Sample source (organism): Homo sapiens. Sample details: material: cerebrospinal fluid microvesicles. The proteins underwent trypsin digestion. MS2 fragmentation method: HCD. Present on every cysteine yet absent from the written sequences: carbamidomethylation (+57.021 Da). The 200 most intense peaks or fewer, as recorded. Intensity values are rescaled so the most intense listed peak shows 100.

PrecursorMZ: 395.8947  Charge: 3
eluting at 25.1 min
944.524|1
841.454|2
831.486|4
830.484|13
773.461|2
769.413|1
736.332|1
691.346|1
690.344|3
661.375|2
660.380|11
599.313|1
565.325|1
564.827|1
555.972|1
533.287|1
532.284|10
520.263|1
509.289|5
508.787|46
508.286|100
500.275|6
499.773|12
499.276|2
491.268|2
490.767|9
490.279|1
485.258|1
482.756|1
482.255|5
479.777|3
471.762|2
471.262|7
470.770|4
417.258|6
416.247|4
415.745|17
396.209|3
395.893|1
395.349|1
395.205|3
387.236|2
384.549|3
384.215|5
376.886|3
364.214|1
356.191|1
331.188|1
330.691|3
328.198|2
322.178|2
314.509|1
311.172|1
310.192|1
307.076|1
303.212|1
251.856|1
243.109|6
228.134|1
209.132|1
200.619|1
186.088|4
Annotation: internal GQ at 186.088, y3-NH3++ at 200.619, y3++ at 209.132, b3 at 228.134, internal GQG at 243.109, y2 at 303.212, y5-NH3++ at 322.178, a4 at 328.198, y5++ at 330.691, b4 at 356.191, y10+++ at 376.886, y6++ at 387.236, parent+++ at 395.893, y7++ at 415.745, y7++ isotope at 416.247, y3 at 417.258, y8-H2O++ at 470.770, y8-NH3++ at 471.262, y8-NH3++ isotope at 471.762, y8++ at 479.777, y9-H2O++ at 499.276, y9-NH3++ at 499.773, y9-NH3++ isotope at 500.275, y9++ at 508.286, y9++ isotope at 508.787, y9++ 2nd isotope at 509.289, y4 at 532.284, y4 isotope at 533.287, y10++ at 564.827, y10++ isotope at 565.325, y5 at 660.380, y6 at 773.461, y7 at 830.484, y7 isotope at 831.486
Match: GLGQGLKDNKR [0.99]
Modifications: none; Elemental formula: C49H88N18O16; Theoretical neutral mass: 1184.6626 Da; Precursor mass error: -0.3 ppm; Bonds covered: 9 of 10; From protein: Alpha-mannosidase 2x (MAN2A2, P49641); Species: Homo sapiens; Order taken from the database: K10-R11